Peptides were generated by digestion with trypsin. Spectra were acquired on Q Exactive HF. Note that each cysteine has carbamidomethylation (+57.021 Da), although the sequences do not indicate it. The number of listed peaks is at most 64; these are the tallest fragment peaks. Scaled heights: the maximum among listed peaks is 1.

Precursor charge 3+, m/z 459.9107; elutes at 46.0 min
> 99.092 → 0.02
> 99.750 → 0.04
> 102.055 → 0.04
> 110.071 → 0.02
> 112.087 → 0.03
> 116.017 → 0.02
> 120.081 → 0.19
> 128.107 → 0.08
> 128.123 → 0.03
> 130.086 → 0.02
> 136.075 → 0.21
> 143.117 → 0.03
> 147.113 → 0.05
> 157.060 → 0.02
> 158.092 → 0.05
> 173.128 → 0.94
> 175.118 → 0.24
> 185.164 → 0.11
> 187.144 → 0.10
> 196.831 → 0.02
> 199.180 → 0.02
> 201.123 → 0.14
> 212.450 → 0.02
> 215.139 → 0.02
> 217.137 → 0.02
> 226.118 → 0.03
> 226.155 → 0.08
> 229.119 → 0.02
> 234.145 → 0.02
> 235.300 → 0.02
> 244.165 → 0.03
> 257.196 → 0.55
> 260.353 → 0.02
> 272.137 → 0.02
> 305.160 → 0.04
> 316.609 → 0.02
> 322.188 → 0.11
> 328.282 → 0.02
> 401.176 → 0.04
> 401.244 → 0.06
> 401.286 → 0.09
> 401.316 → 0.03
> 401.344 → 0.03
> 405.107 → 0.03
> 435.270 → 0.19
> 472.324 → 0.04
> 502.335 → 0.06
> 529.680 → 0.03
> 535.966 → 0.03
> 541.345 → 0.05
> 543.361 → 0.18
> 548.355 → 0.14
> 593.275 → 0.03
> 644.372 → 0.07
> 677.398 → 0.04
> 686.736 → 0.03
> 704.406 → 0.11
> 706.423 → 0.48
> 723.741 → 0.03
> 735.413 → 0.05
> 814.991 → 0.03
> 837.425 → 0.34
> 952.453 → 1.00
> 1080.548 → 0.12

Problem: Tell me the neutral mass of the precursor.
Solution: That works out to 1376.710 Da: (m/z − 1.00728) × 3.

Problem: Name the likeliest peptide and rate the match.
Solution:
#1 SIPKDCELIFR (0.99)

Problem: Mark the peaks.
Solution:
* 175.118 = y1 +R
* 322.188 = y2 +F
* 435.270 = y3 +I
* 548.355 = y4 +L
* 677.398 = y5 +E
* 837.425 = y6 +C
* 952.453 = y7 +D
* 1080.548 = y8 +K
* 201.123 = b2 +SI
* 158.092 = y1-NH3
* 305.160 = y2-NH3
* 173.128 = a2
* 226.155 = internal PK
* 405.107 = internal DCE
* 102.055 = immonium E
* 112.087 = immonium R-NH3
* 120.081 = immonium F

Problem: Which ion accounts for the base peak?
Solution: The peak at m/z 952.453 belongs to y7, i.e. the last 7 residues (DCELIFR), charge 1+.

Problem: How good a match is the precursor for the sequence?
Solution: Calculated m/z: 459.9114; error: -1.4 ppm.